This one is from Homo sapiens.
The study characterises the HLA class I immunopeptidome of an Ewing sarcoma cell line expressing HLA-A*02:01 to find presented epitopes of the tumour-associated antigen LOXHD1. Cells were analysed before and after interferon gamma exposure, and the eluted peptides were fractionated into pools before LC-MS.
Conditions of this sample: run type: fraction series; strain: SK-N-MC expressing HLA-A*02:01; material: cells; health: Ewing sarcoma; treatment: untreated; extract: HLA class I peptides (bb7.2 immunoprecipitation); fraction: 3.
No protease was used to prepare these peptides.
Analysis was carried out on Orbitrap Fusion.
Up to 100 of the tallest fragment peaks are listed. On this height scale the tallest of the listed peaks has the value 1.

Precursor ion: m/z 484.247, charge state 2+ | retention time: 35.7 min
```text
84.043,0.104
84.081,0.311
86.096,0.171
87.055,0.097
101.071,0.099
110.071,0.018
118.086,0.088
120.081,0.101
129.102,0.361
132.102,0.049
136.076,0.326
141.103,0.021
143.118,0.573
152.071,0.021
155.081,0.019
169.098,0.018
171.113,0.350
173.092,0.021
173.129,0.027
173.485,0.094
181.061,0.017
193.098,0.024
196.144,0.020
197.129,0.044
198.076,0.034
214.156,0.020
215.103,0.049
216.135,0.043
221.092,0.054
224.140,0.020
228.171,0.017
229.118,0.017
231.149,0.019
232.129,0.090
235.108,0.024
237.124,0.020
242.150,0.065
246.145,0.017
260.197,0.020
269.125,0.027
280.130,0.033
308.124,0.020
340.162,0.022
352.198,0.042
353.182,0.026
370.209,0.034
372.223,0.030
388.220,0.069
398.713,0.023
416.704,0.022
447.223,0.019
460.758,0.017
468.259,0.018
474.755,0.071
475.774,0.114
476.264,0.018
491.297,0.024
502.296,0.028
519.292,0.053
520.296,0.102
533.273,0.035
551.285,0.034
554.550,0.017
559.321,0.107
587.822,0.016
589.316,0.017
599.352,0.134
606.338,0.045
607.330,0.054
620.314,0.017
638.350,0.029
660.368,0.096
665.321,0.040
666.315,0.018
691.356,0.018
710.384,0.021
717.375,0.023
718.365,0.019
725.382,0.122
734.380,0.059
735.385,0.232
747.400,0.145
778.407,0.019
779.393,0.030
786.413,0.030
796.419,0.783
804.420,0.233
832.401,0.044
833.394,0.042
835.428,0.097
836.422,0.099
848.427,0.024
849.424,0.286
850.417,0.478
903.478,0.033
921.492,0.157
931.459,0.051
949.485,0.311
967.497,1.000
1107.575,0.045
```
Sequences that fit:
- YGSTGIRDV (prob. 0.98)
Calculated monoisotopic mass: 966.4771 Da; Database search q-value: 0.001; Residues the ladder does not order: I6-R7
Fragment ions: 86.096 is imm(L/I); 118.086 is y1; 136.076 is imm(Y); 193.098 is a2; 215.103 is y2-H2O; 221.092 is b2; 280.130 is a3; 308.124 is b3; 416.704 is b8-H2O^2; 502.296 is y4; 559.321 is y5; 660.368 is y6; 717.375 is b7-H2O; 735.385 is b7; 747.400 is y7; 786.413 is y8-H2O; 804.420 is y8; 832.401 is b8-H2O
Probable second peptide in the scan: KVGSFSQNV, 2+, precursor 483.26. Ions: 228.171 is b2; 232.129 is y2; 372.223 is b4; 447.223 is y4; 519.292 is b5; 734.380 is b7; 848.427 is b8